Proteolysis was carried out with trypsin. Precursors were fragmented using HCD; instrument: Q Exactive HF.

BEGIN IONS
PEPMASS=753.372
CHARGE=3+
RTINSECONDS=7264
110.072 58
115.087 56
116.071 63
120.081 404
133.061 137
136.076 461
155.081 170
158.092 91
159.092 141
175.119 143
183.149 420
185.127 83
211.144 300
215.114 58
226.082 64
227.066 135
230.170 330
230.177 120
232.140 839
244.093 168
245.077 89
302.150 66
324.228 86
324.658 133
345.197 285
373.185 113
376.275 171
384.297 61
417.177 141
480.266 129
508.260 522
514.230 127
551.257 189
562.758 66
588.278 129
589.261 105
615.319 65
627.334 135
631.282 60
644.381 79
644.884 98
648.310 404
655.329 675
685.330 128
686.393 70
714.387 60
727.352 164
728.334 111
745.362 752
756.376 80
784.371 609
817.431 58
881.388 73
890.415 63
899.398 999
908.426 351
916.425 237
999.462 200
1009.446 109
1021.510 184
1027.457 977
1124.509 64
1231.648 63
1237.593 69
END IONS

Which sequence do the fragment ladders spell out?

Given a precursor m/z of 753.372 and a charge of 3+, the neutral mass equals 2257.094 Da.

We read the y series from the C-terminus, starting from water plus a proton (19.018):
y1 175.119: +156.101 = R
y2 232.140: +57.021 = G
y ion 551.257: +319.117 = an unassigned stretch
y ion 648.310: +97.053 = P
y ion 745.362: +97.052 = P
y ion 908.426: +163.064 = Y
y ion 1021.510: +113.084 = L/I
y ion 1231.648: +210.138 = a gap (could be L/I + P, in either order)
Delta mass, final y ion to intact peptide (MH+): 1026.45 = an unassigned stretch

b-ion ladder, read starting at the N-terminus, from a single proton (1.007):
b1 345.197: +344.190 = D with the terminal +229.16
b2 508.260: +163.063 = Y
b3 655.329: +147.069 = F
b4 784.371: +129.042 = E
b5 899.398: +115.027 = D
b6 1027.457: +128.059 = Q
b7 1124.509: +97.052 = P
b8 1237.593: +113.084 = L/I

These singly charged ions give only part of the sequence: (tmt)-DYFEDQPLLYPP[319.117 Da]GR. I and L are not distinguished.

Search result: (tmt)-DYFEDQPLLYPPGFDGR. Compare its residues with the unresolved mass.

319.117 = GFD (calculated 319.117)
Whole peptide: calculated 2257.089 Da, measured 2257.094.

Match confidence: 99%
Labelled peaks: y(1) +R at 175.119, y(2) +G at 232.140, y(5) +GFD at 551.257, y(6) +P at 648.310, y(6)++ at 324.658, y(7) +P at 745.362, y(7)++ at 373.185, y(8) +Y at 908.426, y(9) +L at 1021.510, y(11) +PL at 1231.648, b(1) +(tmt)-D at 345.197, b(2) +Y at 508.260, b(3) +F at 655.329, b(4) +E at 784.371, b(5) +D at 899.398, b(6) +Q at 1027.457, b(7) +P at 1124.509, b(8) +L at 1237.593, y(1)-NH3 at 158.092, y(2)-NH3 at 215.114, y(6)-NH3 at 631.282, y(7)-H2O at 727.352, y(7)-NH3 at 728.334, y(8)-H2O at 890.415, b(5)-H2O at 881.388, b(6)-H2O at 1009.446, a(2) at 480.266, a(3) at 627.334, a(4) at 756.376, a(6) at 999.462, int PG at 155.081, int PL-CO at 183.149, int PL at 211.144, int ED-H2O at 227.066, int DQ at 244.093, int ED at 245.077, int PGF at 302.150, int PLL at 324.228, int PGFD at 417.177, int PPGFD at 514.230, imm(F) at 120.081, imm(Y) at 136.076, tag ion at 230.170